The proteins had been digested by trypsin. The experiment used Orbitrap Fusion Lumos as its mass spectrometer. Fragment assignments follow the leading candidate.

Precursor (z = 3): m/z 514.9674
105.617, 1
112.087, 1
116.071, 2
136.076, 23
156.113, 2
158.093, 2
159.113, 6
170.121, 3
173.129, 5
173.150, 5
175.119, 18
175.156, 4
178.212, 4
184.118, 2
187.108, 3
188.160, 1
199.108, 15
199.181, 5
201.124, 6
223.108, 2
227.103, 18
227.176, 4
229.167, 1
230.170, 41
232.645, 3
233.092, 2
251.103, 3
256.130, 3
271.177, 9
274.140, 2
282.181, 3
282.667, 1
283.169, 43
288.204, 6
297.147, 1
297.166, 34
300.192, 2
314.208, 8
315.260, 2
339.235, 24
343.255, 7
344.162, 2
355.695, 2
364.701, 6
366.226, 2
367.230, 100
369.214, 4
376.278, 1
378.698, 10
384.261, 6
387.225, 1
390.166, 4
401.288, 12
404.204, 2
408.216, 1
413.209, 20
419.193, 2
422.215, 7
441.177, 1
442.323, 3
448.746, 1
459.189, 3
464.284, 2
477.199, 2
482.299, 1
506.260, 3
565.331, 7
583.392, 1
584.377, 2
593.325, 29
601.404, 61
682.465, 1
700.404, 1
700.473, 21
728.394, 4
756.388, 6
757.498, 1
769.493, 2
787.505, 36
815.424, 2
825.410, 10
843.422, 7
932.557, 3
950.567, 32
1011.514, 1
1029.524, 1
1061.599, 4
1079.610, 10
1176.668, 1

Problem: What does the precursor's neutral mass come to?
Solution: That works out to 1541.880 Da: (m/z − 1.00728) × 3.

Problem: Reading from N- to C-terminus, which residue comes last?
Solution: Arginine (R)

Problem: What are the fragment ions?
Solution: 175.12 (y1 +R), 288.20 (y2 +L), 401.29 (y3 +L), 601.40 (y5 +SL), 700.47 (y6 +V), 787.51 (y7 +S), 950.57 (y8 +Y), 1079.61 (y9 +E), 1176.67 (y10 +P), 367.23 (b1 +(+229.16)-H), 184.12 (b1++), 464.28 (b2 +P), 232.65 (b2++), 593.33 (b3 +E), 297.17 (b3++), 756.39 (b4 +Y), 378.70 (b4++), 843.42 (b5 +S), 422.22 (b5++), 1029.52 (b7 +VS), 158.09 (y1-NH3), 271.18 (y2-NH3), 384.26 (y3-NH3), 583.39 (y5-H2O), 584.38 (y5-NH3), 682.47 (y6-H2O), 769.49 (y7-H2O), 932.56 (y8-H2O), 1061.60 (y9-H2O), 825.41 (b5-H2O), 413.21 (b5-H2O++), 1011.51 (b7-H2O), 506.26 (b7-H2O++), 339.24 (a1), 565.33 (a3), 728.39 (a4), 815.42 (a5), 159.11 (int SV-CO), 173.13 (int SL-CO), 187.11 (int SV), 199.11 (int PE-CO), 199.18 (int LL-CO), 201.12 (int SL), 223.11 (int YS-CO), 227.10 (int PE), 227.18 (int LL), 233.09 (int YS-H2O), 251.10 (int YS), 256.13 (int SVS-H2O), 274.14 (int SVS), 282.18 (int VSL-H2O), 300.19 (int VSL), 314.21 (int SLL), 387.23 (int SVSL), 390.17 (int PEY), 477.20 (int PEYS), 112.09 (R-NH3 immonium), 136.08 (Y immonium), 230.17 (tag ion)

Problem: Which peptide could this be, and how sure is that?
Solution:
1. (+229.16)-HPEYSVSLLLR | 99%